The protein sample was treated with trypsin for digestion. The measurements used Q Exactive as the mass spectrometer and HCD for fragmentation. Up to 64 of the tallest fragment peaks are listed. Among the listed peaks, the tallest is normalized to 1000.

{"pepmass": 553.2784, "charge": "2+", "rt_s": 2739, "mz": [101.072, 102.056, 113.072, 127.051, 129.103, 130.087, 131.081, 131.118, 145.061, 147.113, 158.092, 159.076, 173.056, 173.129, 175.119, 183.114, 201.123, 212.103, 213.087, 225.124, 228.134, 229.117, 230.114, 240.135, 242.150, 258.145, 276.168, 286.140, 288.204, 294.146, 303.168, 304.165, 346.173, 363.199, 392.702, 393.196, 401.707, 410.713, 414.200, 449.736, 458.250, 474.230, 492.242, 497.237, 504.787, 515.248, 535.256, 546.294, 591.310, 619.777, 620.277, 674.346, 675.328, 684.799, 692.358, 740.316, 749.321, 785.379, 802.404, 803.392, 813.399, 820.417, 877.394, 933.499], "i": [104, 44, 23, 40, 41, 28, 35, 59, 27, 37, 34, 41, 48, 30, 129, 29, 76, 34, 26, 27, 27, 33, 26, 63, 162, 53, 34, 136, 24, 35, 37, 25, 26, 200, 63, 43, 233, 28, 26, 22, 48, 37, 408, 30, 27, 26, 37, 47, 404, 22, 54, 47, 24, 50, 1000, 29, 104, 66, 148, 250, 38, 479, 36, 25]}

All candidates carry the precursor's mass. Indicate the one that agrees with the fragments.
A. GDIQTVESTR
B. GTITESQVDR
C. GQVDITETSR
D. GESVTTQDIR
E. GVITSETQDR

Option A.

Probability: 99%
Interpreted peaks:
101.072 imm. Q
102.056 imm. E
145.061 a2
158.092 y1-NH3
173.056 b2
173.129 internal-TV-CO
175.119 y1
183.114 internal-TV-H2O
201.123 internal-TV
212.103 internal-QT-H2O
229.117 internal-DI
230.114 internal-QT
242.150 internal-IQ
258.145 a3
276.168 y2
286.140 b3
346.173 y3-NH3
363.199 y3
401.707 y7-H2O²⁺
410.713 y7²⁺
414.200 b4
458.250 y8-H2O²⁺
474.230 y4-H2O
492.242 y4
497.237 b5-H2O
515.248 b5
591.310 y5
674.346 y6-H2O
675.328 y6-NH3
692.358 y6
802.404 y7-H2O
803.392 y7-NH3
820.417 y7
933.499 y8